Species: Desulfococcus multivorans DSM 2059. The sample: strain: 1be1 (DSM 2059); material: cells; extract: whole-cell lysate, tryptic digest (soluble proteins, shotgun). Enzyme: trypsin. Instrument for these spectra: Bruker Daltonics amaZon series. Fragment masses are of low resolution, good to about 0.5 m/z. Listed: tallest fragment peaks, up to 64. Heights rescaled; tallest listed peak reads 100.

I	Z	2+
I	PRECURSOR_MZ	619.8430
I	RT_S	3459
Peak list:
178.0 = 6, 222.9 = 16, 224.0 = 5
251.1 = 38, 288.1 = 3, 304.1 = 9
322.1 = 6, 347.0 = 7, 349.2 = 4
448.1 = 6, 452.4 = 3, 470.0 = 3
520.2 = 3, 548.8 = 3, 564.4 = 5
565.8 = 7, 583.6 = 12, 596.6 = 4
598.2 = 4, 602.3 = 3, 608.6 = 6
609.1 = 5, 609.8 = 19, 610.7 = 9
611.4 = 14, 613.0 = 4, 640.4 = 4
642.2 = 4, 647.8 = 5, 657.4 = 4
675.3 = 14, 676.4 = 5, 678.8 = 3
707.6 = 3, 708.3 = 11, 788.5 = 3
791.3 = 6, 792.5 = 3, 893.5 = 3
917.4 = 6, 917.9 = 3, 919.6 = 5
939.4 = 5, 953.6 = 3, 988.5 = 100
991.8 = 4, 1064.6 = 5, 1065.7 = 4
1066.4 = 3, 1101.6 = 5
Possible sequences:
  HIAEINITGDR, 99%
Modifications: none; Chemical formula: C52H87N17O18; Calculated monoisotopic mass: 1237.6415 Da; Error: +24.2 ppm; Bonds covered: 7 of 10; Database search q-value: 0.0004; From protein: Ribosome hibernation promoting factor (hpf, S7V2L1); Protein positions: 48-58; Precursor neutral mass: 1237.671 Da; Order not fixed by the main ion series: E4-I5, N6-I7, G9-D10
Peak annotations: 222.9 = a2 | 251.1 = b2 | 304.1 = b3-H2O | 322.1 = b3 | 347.0 = y3 | 448.1 = y4 | 675.3 = y6 | 676.4 = y6 iso1 | 791.3 = b7 | 917.4 = y8 | 988.5 = y9 | 1064.6 = b10 | 1065.7 = b10 iso1 | 1101.6 = y10